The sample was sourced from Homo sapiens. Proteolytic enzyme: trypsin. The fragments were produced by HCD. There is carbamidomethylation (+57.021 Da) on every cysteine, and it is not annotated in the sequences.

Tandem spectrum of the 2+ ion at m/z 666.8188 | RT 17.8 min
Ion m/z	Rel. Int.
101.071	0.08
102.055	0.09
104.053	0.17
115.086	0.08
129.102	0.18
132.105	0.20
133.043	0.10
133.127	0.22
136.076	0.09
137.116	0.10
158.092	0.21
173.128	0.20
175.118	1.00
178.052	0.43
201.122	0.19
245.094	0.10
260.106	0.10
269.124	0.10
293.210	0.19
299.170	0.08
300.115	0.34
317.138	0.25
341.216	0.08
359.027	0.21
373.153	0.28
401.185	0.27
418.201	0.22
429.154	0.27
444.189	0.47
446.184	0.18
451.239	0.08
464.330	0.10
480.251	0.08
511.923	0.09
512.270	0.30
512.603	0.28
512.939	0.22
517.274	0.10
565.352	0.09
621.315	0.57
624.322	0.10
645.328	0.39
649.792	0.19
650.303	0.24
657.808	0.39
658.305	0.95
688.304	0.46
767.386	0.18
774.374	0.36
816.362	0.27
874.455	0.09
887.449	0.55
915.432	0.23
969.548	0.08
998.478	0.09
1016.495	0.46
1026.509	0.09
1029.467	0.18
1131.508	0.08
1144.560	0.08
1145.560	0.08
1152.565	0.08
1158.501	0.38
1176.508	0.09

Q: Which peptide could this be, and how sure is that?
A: CREIEQVNER (confidence 0.99)

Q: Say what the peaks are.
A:
101.07  imm Q
102.06  imm E
133.04  a1+
158.09  y1-NH3+
175.12  y1+
300.12  b2-NH3+
317.14  b2+
418.20  y3+
429.15  b3-NH3+
446.18  b3+
517.27  y4+
645.33  y5+
657.81  precursor-H2O++
658.31  precursor-NH3++
688.30  b5+
774.37  y6+
816.36  b6+
887.45  y7+
915.43  b7+
998.48  y8-H2O+
1016.50  y8+
1029.47  b8+
1158.50  b9+

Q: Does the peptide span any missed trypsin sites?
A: The peptide has 1, after R2.

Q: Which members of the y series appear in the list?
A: y1, y3, y4, y5, y6, y7 and y8.